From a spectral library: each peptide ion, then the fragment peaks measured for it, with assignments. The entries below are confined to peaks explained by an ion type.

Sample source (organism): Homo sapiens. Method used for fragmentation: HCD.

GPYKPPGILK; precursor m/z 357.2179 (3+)
127.0866 49 a_2
129.1022 100 y_1-H2O
130.0862 12 y_1-NH3
136.0756 15 immonium Y
143.1179 1 int GI-CO
147.1128 14 y_1
155.0813 27 b_2
171.1129 1 int GI
195.1125 3 int PP
233.1281 8 int PY-CO
242.1851 2 y_2-H2O
252.1335 5 int PPG
260.1965 11 y_2
261.1223 4 int PY
264.1798 1 y_5^2
268.1652 12 int PGI
272.1494 1 b_5^2
292.1654 14 int YK
312.7070 12 y_6^2
318.1447 4 b_3
338.2103 28 y_9^3
365.2176 13 int PPGI
368.2444 1 y_7-NH3^2
373.2805 3 y_3
376.7546 6 y_7^2
381.2500 5 int PGIL
389.2180 3 int PYK
430.3023 12 y_4
446.2395 2 b_4
458.2860 5 y_8^2
478.3027 8 int PPGIL
527.3547 20 y_5
543.2917 5 b_5
624.4072 94 y_6
697.3610 5 b_7
752.5029 1 y_7
810.4503 3 b_8
Match confidence: 0.99

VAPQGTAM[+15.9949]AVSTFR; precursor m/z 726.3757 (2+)
143.1192 3 a_2
171.1137 2 b_2
175.1200 3 y_1
198.1255 4 int PQ-CO
226.1202 20 int PQ
283.1430 3 int PQG
322.1893 2 y_2
384.1905 3 int PQGT
423.2401 2 y_3
455.2292 2 int PQGTA
510.2716 12 y_4
583.7890 5 y_11-H2O^2
592.7962 5 y_11^2
609.3251 23 y_12-CH4SO^2
632.3161 14 y_12-H2O^2
641.3210 100 y_12^2
644.8418 2 y_13-CH4SO^2
667.8359 2 y_13-H2O^2
676.8389 6 y_13^2
680.3765 7 y_6
763.4150 3 y_7-CH4SO
772.3704 2 b_8
827.4155 6 y_7
834.4540 3 y_8-CH4SO
898.4489 6 y_8
935.5013 2 y_9-CH4SO
992.5227 13 y_10-CH4SO
999.5015 5 y_9
1038.5043 1 y_10-H2O
1056.5229 24 y_10
1120.5798 2 y_11-CH4SO
1184.5770 4 y_11
1217.6332 3 y_12-CH4SO
1281.6396 3 y_12
Match confidence: 0.99

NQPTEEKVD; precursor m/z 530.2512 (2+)
134.0443 3 y_1
181.0969 2 int PT-H2O
199.1075 7 int PT
203.1009 2 int TE-CO
215.1138 4 a_2
225.0972 4 b_2-H2O
226.0817 69 b_2-NH3
231.0972 3 int TE
233.1120 3 y_2
240.1338 11 int EK-H2O
243.1083 60 b_2
258.1435 3 int EK
310.1384 8 int PTE-H2O
328.1484 9 int PTE
339.2027 2 int EKV-H2O
357.2108 2 int EKV
360.1370 7 int TEE
361.2061 18 y_3
409.2000 32 y_7^2
457.1942 28 int PTEE
464.2267 7 y_8-H2O^2
472.2374 3 y_4-H2O
486.2531 3 int EEKV
488.2325 3 int TEEK
490.2512 15 y_4
585.2866 40 int PTEEK
601.2828 3 y_5-H2O
619.2943 4 y_5
684.3543 39 int PTEEKV
720.3389 9 y_6
799.3806 11 y_7-H2O
817.3916 100 y_7
Match confidence: 0.99